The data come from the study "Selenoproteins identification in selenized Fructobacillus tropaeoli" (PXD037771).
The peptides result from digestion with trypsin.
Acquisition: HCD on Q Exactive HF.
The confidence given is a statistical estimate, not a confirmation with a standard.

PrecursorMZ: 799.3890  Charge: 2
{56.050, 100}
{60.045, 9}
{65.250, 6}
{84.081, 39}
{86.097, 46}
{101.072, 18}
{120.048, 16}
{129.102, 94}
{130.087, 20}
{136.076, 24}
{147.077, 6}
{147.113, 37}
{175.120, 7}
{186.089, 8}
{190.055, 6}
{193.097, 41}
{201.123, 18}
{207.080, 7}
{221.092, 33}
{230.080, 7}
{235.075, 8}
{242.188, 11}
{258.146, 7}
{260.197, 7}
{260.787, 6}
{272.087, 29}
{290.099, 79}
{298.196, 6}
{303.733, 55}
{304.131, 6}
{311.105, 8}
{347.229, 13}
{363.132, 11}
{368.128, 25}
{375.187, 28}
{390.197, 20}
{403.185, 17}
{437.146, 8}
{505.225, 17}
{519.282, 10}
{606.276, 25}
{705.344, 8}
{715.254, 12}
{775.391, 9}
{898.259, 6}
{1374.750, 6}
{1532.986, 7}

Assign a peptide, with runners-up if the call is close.
SSDIKYEGQAGDSLK - 99%

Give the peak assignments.
| m/z | ion |
|---|---|
| 60.045 | a1 |
| 84.081 | immonium K-NH3 |
| 86.097 | immonium L/I |
| 101.072 | immonium Q |
| 129.102 | y1-H2O |
| 130.087 | y1-NH3 |
| 136.076 | immonium Y |
| 147.077 | a2 |
| 147.113 | y1 |
| 242.188 | y2-H2O |
| 260.197 | y2 |
| 272.087 | b3-H2O |
| 290.099 | b3 |
| 347.229 | y3 |
| 375.187 | a4 |
| 403.185 | b4 |
| 519.282 | y5 |
| 775.391 | y8 |
Probable second peptide in the scan: GYM(+15.99)SQYM(+15.99)VTDNEK (2+, m/z 799.33): b2 221.092, b3 368.128, y3 390.197, y4 505.225, y5 606.276, y6 705.344